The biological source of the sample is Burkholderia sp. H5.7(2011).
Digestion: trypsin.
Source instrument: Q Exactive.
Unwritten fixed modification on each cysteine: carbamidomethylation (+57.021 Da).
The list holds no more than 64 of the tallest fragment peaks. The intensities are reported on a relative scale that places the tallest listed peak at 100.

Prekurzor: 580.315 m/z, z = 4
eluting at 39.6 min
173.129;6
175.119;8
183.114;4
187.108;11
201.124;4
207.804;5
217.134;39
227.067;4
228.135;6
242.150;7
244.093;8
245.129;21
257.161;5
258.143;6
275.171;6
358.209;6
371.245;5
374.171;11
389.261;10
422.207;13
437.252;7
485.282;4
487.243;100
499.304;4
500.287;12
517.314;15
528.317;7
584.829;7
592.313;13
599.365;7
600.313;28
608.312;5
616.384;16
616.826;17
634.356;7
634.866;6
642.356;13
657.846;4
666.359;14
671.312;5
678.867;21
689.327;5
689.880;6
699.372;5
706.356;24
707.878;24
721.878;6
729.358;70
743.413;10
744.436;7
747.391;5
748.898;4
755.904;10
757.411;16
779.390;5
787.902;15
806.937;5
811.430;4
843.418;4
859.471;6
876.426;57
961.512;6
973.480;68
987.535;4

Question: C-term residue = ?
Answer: Residue: lysine (K).

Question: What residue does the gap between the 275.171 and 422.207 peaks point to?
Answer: The interval measures 147.036 and matches methionine (M) with oxidation, residue mass 147.035.

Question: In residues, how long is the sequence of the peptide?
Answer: Residue count: 20.

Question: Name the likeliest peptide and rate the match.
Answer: KFIQVQDQVGRDVVNGLM(ox)QK
Confidence: 99%

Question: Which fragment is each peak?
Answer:
275.171  y2
422.207  y3
592.313  y5
706.356  y6
616.826  y11++
666.359  y12++
787.902  y14++
389.261  b3
517.314  b4
616.384  b5
744.436  b6
859.471  b7
987.535  b8
707.878  b12++
757.411  b13++
806.937  b14++
257.161  y2-H2O
258.143  y2-NH3
358.209  y3-CH4SO
528.317  y5-CH4SO
642.356  y6-CH4SO
689.327  y6-NH3
584.829  y11-CH4SO++
608.312  y11-NH3++
634.356  y12-CH4SO++
657.846  y12-NH3++
721.878  y13-NH3++
755.904  y14-CH4SO++
779.390  y14-NH3++
843.418  y15-NH3++
371.245  b3-H2O
499.304  b4-H2O
500.287  b4-NH3
699.372  b12-NH3++
748.898  b13-NH3++
Probably co-isolated: SVPFEYYVR, 2+, precursor 580.29. Ions: y1 175.119, b2 187.108, y3 437.252, y4 600.313, y5 729.358, y6 876.426, y7 973.480